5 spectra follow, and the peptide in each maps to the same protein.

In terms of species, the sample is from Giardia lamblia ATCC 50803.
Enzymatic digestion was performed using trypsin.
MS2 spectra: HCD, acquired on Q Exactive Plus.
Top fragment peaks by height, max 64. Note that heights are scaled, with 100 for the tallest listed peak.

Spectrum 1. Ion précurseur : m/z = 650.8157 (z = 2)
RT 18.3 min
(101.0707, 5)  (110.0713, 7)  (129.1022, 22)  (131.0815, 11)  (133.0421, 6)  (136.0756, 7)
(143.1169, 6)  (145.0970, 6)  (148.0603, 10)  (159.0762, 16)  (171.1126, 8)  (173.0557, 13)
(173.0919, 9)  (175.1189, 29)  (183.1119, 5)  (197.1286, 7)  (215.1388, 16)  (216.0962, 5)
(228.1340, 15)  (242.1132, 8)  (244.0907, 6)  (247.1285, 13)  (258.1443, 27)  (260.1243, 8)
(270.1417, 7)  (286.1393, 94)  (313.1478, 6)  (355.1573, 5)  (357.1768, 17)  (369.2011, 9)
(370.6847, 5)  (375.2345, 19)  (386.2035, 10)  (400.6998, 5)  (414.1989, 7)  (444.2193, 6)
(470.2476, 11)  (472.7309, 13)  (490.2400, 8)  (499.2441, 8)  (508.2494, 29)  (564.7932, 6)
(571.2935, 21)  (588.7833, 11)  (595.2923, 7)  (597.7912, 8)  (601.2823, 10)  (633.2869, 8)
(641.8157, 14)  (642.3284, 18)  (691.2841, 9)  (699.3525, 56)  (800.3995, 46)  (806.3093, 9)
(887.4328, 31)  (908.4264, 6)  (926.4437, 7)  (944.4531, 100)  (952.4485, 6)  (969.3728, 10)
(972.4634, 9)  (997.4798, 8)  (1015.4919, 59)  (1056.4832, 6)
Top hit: DGLAGSTGATTGHR (confidence 99%)
Explained peaks:
(101.0707, 5) [unknown]  (110.0713, 7) [imm H]  (129.1022, 22) [unknown]  (131.0815, 11) [internal-TG-28]  (133.0421, 6) [unknown]  (136.0756, 7) [unknown]
(143.1169, 6) [internal-GL-28]  (145.0970, 6) [internal-AT-28]  (148.0603, 10) [unknown]  (159.0762, 16) [internal-TG]  (171.1126, 8) [internal-GL]  (173.0557, 13) [b2]
(173.0919, 9) [internal-AT]  (175.1189, 29) [y1]  (183.1119, 5) [unknown]  (197.1286, 7) [unknown]  (215.1388, 16) [unknown]  (216.0962, 5) [internal-AGS]
(228.1340, 15) [unknown]  (242.1132, 8) [internal-TTG-18]  (244.0907, 6) [unknown]  (247.1285, 13) [unknown]  (258.1443, 27) [a3]  (260.1243, 8) [internal-TTG]
(270.1417, 7) [unknown]  (286.1393, 94) [b3]  (313.1478, 6) [unknown]  (355.1573, 5) [unknown]  (357.1768, 17) [b4]  (369.2011, 9) [y3]
(370.6847, 5) [unknown]  (375.2345, 19) [unknown]  (386.2035, 10) [a5]  (400.6998, 5) [y8^2]  (414.1989, 7) [b5]  (444.2193, 6) [y9^2]
(470.2476, 11) [y4]  (472.7309, 13) [y10^2]  (490.2400, 8) [unknown]  (499.2441, 8) [y11-18^2]  (508.2494, 29) [y11^2]  (564.7932, 6) [y12^2]
(571.2935, 21) [y5]  (588.7833, 11) [unknown]  (595.2923, 7) [unknown]  (597.7912, 8) [unknown]  (601.2823, 10) [unknown]  (633.2869, 8) [unknown]
(641.8157, 14) [precursor-18^2]  (642.3284, 18) [y6]  (691.2841, 9) [unknown]  (699.3525, 56) [y7]  (800.3995, 46) [y8]  (806.3093, 9) [unknown]
(887.4328, 31) [y9]  (908.4264, 6) [unknown]  (926.4437, 7) [y10-18]  (944.4531, 100) [y10]  (952.4485, 6) [unknown]  (969.3728, 10) [unknown]
(972.4634, 9) [unknown]  (997.4798, 8) [y11-18]  (1015.4919, 59) [y11]  (1056.4832, 6) [unknown]

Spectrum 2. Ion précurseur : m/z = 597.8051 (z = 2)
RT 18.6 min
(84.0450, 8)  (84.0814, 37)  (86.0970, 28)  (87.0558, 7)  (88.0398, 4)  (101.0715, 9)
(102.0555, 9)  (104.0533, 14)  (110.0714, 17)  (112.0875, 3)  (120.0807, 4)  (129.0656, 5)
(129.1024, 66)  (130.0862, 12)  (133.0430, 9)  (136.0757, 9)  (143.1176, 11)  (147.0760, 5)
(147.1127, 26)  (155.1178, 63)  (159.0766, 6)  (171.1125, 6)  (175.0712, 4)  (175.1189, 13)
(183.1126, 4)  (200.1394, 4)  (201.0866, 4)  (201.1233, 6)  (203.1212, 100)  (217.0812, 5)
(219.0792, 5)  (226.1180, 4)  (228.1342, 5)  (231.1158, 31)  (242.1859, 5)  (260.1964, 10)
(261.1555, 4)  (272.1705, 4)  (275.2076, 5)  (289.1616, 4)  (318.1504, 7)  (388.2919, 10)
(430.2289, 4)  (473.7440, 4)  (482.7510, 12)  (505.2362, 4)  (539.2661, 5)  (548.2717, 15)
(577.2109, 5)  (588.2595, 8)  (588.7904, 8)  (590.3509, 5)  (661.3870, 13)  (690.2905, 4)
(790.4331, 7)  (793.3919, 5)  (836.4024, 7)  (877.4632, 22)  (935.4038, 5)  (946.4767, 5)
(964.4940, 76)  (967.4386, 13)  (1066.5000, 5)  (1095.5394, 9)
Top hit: VMSSEASDLKK (confidence 99%)
Explained peaks:
(84.0450, 8) [imm E-18]  (84.0814, 37) [imm K-17]  (86.0970, 28) [imm L/I]  (87.0558, 7) [unknown]  (88.0398, 4) [imm D]  (101.0715, 9) [unknown]
(102.0555, 9) [imm E]  (104.0533, 14) [imm M]  (110.0714, 17) [unknown]  (112.0875, 3) [unknown]  (120.0807, 4) [unknown]  (129.0656, 5) [unknown]
(129.1024, 66) [y1-18]  (130.0862, 12) [y1-17]  (133.0430, 9) [unknown]  (136.0757, 9) [unknown]  (143.1176, 11) [unknown]  (147.0760, 5) [internal-SS-28]
(147.1127, 26) [y1]  (155.1178, 63) [unknown]  (159.0766, 6) [internal-AS]  (171.1125, 6) [unknown]  (175.0712, 4) [internal-SS]  (175.1189, 13) [unknown]
(183.1126, 4) [unknown]  (200.1394, 4) [unknown]  (201.0866, 4) [internal-EA]  (201.1233, 6) [unknown]  (203.1212, 100) [a2]  (217.0812, 5) [internal-SE]
(219.0792, 5) [internal-MS]  (226.1180, 4) [unknown]  (228.1342, 5) [unknown]  (231.1158, 31) [b2]  (242.1859, 5) [internal-LK]  (260.1964, 10) [unknown]
(261.1555, 4) [unknown]  (272.1705, 4) [unknown]  (275.2076, 5) [y2]  (289.1616, 4) [unknown]  (318.1504, 7) [b3]  (388.2919, 10) [y3]
(430.2289, 4) [y8-18^2]  (473.7440, 4) [y9-18^2]  (482.7510, 12) [y9^2]  (505.2362, 4) [unknown]  (539.2661, 5) [y10-18^2]  (548.2717, 15) [y10^2]
(577.2109, 5) [unknown]  (588.2595, 8) [unknown]  (588.7904, 8) [unknown]  (590.3509, 5) [y5]  (661.3870, 13) [y6]  (690.2905, 4) [unknown]
(790.4331, 7) [y7]  (793.3919, 5) [unknown]  (836.4024, 7) [unknown]  (877.4632, 22) [y8]  (935.4038, 5) [unknown]  (946.4767, 5) [y9-18]
(964.4940, 76) [y9]  (967.4386, 13) [unknown]  (1066.5000, 5) [unknown]  (1095.5394, 9) [y10]

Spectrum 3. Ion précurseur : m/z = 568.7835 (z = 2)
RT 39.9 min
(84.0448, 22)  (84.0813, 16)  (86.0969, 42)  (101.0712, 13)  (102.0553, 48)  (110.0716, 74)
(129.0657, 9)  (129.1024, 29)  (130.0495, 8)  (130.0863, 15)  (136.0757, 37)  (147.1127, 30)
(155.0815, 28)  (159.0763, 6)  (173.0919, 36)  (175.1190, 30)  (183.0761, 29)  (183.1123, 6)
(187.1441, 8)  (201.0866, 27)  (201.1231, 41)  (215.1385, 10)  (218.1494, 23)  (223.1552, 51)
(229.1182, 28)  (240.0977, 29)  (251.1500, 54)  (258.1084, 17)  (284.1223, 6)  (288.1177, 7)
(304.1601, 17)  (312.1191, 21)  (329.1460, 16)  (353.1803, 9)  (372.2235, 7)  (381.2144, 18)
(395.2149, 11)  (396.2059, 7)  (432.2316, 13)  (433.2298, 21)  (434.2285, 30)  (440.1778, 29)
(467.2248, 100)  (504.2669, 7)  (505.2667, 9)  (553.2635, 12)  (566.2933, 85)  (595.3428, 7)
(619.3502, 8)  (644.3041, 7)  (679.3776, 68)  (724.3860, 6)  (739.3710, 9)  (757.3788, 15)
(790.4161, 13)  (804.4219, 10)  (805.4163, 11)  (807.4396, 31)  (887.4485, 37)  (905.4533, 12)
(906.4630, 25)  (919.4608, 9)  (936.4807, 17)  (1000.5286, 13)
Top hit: EAEQLVYER (confidence 99%)
Explained peaks:
(84.0448, 22) [imm E-18]  (84.0813, 16) [unknown]  (86.0969, 42) [imm L/I]  (101.0712, 13) [imm Q]  (102.0553, 48) [a1]  (110.0716, 74) [unknown]
(129.0657, 9) [unknown]  (129.1024, 29) [unknown]  (130.0495, 8) [unknown]  (130.0863, 15) [unknown]  (136.0757, 37) [imm Y]  (147.1127, 30) [unknown]
(155.0815, 28) [unknown]  (159.0763, 6) [unknown]  (173.0919, 36) [a2]  (175.1190, 30) [y1]  (183.0761, 29) [b2-18]  (183.1123, 6) [unknown]
(187.1441, 8) [unknown]  (201.0866, 27) [b2]  (201.1231, 41) [unknown]  (215.1385, 10) [unknown]  (218.1494, 23) [unknown]  (223.1552, 51) [unknown]
(229.1182, 28) [unknown]  (240.0977, 29) [internal-EQ-18]  (251.1500, 54) [unknown]  (258.1084, 17) [internal-EQ]  (284.1223, 6) [unknown]  (288.1177, 7) [unknown]
(304.1601, 17) [y2]  (312.1191, 21) [b3-18]  (329.1460, 16) [internal-AEQ]  (353.1803, 9) [unknown]  (372.2235, 7) [unknown]  (381.2144, 18) [unknown]
(395.2149, 11) [y6-18^2]  (396.2059, 7) [unknown]  (432.2316, 13) [unknown]  (433.2298, 21) [unknown]  (434.2285, 30) [unknown]  (440.1778, 29) [b4-18]
(467.2248, 100) [y3]  (504.2669, 7) [y8^2]  (505.2667, 9) [internal-LVYE]  (553.2635, 12) [b5-18]  (566.2933, 85) [y4]  (595.3428, 7) [unknown]
(619.3502, 8) [unknown]  (644.3041, 7) [unknown]  (679.3776, 68) [y5]  (724.3860, 6) [unknown]  (739.3710, 9) [unknown]  (757.3788, 15) [unknown]
(790.4161, 13) [y6-17]  (804.4219, 10) [unknown]  (805.4163, 11) [unknown]  (807.4396, 31) [y6]  (887.4485, 37) [unknown]  (905.4533, 12) [unknown]
(906.4630, 25) [unknown]  (919.4608, 9) [y7-17]  (936.4807, 17) [y7]  (1000.5286, 13) [unknown]
Looks chimeric with: HLYETLYAK, charge 2, m/z 569.30; its peaks: y1 147.1127, y2 218.1494, b2 251.1500, y3 381.2144, y5 595.3428, b5 644.3041, y6 724.3860, y7 887.4485, y8 1000.5286

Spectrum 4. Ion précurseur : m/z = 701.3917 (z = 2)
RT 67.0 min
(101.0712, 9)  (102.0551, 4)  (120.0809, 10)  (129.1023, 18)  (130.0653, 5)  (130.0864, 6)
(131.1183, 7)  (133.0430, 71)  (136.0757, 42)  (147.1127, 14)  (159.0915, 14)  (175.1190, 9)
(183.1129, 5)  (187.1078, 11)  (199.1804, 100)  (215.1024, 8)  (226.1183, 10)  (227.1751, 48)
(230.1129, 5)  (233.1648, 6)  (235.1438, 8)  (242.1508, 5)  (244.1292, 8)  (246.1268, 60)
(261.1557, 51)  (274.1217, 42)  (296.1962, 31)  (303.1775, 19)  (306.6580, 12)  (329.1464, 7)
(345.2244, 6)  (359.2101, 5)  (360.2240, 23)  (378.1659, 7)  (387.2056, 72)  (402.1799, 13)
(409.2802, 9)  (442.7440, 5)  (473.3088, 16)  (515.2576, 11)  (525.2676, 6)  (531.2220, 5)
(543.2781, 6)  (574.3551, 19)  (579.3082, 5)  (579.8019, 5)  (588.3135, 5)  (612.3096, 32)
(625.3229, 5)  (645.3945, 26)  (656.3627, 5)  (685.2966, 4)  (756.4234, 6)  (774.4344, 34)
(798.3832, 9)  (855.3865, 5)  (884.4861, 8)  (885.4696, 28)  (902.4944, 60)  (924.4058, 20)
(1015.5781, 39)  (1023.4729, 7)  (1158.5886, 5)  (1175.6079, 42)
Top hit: ILC[Carbamidomethyl]IQEATLVNK (confidence 99%)
Explained peaks:
(101.0712, 9) [imm Q]  (102.0551, 4) [imm E]  (120.0809, 10) [unknown]  (129.1023, 18) [y1-18]  (130.0653, 5) [unknown]  (130.0864, 6) [y1-17]
(131.1183, 7) [unknown]  (133.0430, 71) [imm C(cam)]  (136.0757, 42) [unknown]  (147.1127, 14) [y1]  (159.0915, 14) [unknown]  (175.1190, 9) [unknown]
(183.1129, 5) [unknown]  (187.1078, 11) [unknown]  (199.1804, 100) [a2]  (215.1024, 8) [unknown]  (226.1183, 10) [unknown]  (227.1751, 48) [b2]
(230.1129, 5) [unknown]  (233.1648, 6) [unknown]  (235.1438, 8) [unknown]  (242.1508, 5) [internal-IQ]  (244.1292, 8) [y2-17]  (246.1268, 60) [internal-LC[Carbamidomethyl]-28]
(261.1557, 51) [y2]  (274.1217, 42) [internal-LC[Carbamidomethyl]]  (296.1962, 31) [unknown]  (303.1775, 19) [unknown]  (306.6580, 12) [unknown]  (329.1464, 7) [internal-QEA]
(345.2244, 6) [unknown]  (359.2101, 5) [a3]  (360.2240, 23) [y3]  (378.1659, 7) [unknown]  (387.2056, 72) [b3]  (402.1799, 13) [internal-C[Carbamidomethyl]IQ]
(409.2802, 9) [unknown]  (442.7440, 5) [y8-18^2]  (473.3088, 16) [y4]  (515.2576, 11) [unknown]  (525.2676, 6) [unknown]  (531.2220, 5) [internal-C[Carbamidomethyl]IQE]
(543.2781, 6) [unknown]  (574.3551, 19) [y5]  (579.3082, 5) [y10-18^2]  (579.8019, 5) [unknown]  (588.3135, 5) [y10^2]  (612.3096, 32) [unknown]
(625.3229, 5) [unknown]  (645.3945, 26) [y6]  (656.3627, 5) [unknown]  (685.2966, 4) [unknown]  (756.4234, 6) [y7-18]  (774.4344, 34) [y7]
(798.3832, 9) [unknown]  (855.3865, 5) [unknown]  (884.4861, 8) [y8-18]  (885.4696, 28) [y8-17]  (902.4944, 60) [y8]  (924.4058, 20) [unknown]
(1015.5781, 39) [y9]  (1023.4729, 7) [unknown]  (1158.5886, 5) [y10-17]  (1175.6079, 42) [y10]

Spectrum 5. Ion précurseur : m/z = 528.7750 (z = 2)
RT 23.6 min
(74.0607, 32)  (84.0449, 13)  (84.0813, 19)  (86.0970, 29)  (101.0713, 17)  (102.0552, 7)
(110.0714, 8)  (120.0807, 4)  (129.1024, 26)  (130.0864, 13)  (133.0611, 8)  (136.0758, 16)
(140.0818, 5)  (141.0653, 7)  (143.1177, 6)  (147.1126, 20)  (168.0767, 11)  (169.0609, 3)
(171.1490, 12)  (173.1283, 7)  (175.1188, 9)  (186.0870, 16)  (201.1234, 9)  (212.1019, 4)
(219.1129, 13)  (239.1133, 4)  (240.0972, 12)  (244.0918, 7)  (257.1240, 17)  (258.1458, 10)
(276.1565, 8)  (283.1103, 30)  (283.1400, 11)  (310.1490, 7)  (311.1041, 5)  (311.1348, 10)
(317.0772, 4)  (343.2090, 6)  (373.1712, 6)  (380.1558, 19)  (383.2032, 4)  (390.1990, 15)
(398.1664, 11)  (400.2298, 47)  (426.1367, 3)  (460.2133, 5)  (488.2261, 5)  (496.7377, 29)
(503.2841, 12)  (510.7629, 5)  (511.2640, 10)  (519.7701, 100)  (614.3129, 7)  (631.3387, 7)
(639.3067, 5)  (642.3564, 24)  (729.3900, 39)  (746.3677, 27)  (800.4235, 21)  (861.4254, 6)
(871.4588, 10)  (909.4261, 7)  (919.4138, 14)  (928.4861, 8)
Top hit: QGAASIEGPAR (confidence 99%)
Explained peaks:
(74.0607, 32) [unknown]  (84.0449, 13) [imm E-18]  (84.0813, 19) [unknown]  (86.0970, 29) [imm L/I]  (101.0713, 17) [a1]  (102.0552, 7) [imm E]
(110.0714, 8) [unknown]  (120.0807, 4) [unknown]  (129.1024, 26) [unknown]  (130.0864, 13) [unknown]  (133.0611, 8) [unknown]  (136.0758, 16) [unknown]
(140.0818, 5) [unknown]  (141.0653, 7) [unknown]  (143.1177, 6) [unknown]  (147.1126, 20) [unknown]  (168.0767, 11) [b2-18]  (169.0609, 3) [b2-17]
(171.1490, 12) [unknown]  (173.1283, 7) [internal-SI-28]  (175.1188, 9) [y1]  (186.0870, 16) [b2]  (201.1234, 9) [internal-SI]  (212.1019, 4) [unknown]
(219.1129, 13) [unknown]  (239.1133, 4) [b3-18]  (240.0972, 12) [b3-17]  (244.0918, 7) [unknown]  (257.1240, 17) [b3]  (258.1458, 10) [unknown]
(276.1565, 8) [unknown]  (283.1103, 30) [unknown]  (283.1400, 11) [unknown]  (310.1490, 7) [b4-18]  (311.1041, 5) [unknown]  (311.1348, 10) [b4-17]
(317.0772, 4) [unknown]  (343.2090, 6) [y3]  (373.1712, 6) [unknown]  (380.1558, 19) [unknown]  (383.2032, 4) [y4-17]  (390.1990, 15) [unknown]
(398.1664, 11) [b5-17]  (400.2298, 47) [y4]  (426.1367, 3) [unknown]  (460.2133, 5) [unknown]  (488.2261, 5) [unknown]  (496.7377, 29) [unknown]
(503.2841, 12) [unknown]  (510.7629, 5) [unknown]  (511.2640, 10) [y5-18]  (519.7701, 100) [precursor-18^2]  (614.3129, 7) [unknown]  (631.3387, 7) [unknown]
(639.3067, 5) [b7-18]  (642.3564, 24) [y6]  (729.3900, 39) [y7]  (746.3677, 27) [unknown]  (800.4235, 21) [y8]  (861.4254, 6) [unknown]
(871.4588, 10) [y9]  (909.4261, 7) [unknown]  (919.4138, 14) [unknown]  (928.4861, 8) [y10]
Looks chimeric with: M[Oxidation]YDQLNEK, charge 2, m/z 528.74; its peaks: y1 147.1126, y2 276.1565, b2 311.1041, y3 390.1990, y4 503.2841, y5 631.3387, y6 746.3677, y7 909.4261

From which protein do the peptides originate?
Ankyrin repeat protein 3 (GL50803_0012139, A8B9H1, Giardia intestinalis).

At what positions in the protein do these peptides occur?
ILCIQEATLVNK (54-65), VMSSEASDLKK (356-366), EAEQLVYER (402-410), QGAASIEGPAR (436-446), DGLAGSTGATTGHR (518-531).

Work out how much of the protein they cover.
Out of 681 residues, 57; that is 8%.